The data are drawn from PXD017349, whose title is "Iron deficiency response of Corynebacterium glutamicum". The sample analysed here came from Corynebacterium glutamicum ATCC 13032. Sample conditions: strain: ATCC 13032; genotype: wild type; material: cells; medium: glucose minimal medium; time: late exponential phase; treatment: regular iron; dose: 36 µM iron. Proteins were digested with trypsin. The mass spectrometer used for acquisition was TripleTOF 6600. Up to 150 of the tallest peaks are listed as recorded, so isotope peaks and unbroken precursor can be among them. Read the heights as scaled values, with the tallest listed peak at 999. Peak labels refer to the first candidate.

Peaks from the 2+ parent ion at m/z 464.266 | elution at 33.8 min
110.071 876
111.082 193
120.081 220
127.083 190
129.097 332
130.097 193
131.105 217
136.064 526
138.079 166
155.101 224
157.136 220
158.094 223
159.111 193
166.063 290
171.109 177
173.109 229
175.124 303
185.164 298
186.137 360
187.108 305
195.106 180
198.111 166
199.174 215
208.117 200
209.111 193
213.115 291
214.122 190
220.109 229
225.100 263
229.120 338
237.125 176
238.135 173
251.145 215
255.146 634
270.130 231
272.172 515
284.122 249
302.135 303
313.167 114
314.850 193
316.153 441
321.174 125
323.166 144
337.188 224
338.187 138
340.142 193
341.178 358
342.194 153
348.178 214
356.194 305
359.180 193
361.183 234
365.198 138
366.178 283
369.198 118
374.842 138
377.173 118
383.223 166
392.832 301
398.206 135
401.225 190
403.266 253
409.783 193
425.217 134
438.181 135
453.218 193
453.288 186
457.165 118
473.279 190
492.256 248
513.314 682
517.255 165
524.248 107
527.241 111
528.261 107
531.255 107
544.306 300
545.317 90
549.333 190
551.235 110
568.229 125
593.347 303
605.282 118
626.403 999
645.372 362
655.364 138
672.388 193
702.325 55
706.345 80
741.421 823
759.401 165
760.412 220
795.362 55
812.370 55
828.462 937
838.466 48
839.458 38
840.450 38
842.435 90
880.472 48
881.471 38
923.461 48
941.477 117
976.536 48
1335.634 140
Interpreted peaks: y1-NH3 (158.094); a2 (159.111); b2 (187.108); y2-NH3 (255.146); y2 (272.172); b3-H2O (284.122); b3 (302.135); internal SDL (316.153); y4 (513.314); y5 (626.403); y6 (741.421); y7 (828.462)
Suggested sequence: VSDLLQPR
Confidence: 0.99
Mods: none; Molecular formula: C40H70N12O13; Calculated monoisotopic mass: 926.5185 Da; Matched intensity: 26%; Backbone bonds with an ion: 5 of 7; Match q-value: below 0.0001; Source protein: Ribonuclease D (Cgl1901, Q8NPB3); Location: 20-27; Taxon: Corynebacterium glutamicum; Order taken from the database: L5-Q6, P7-R8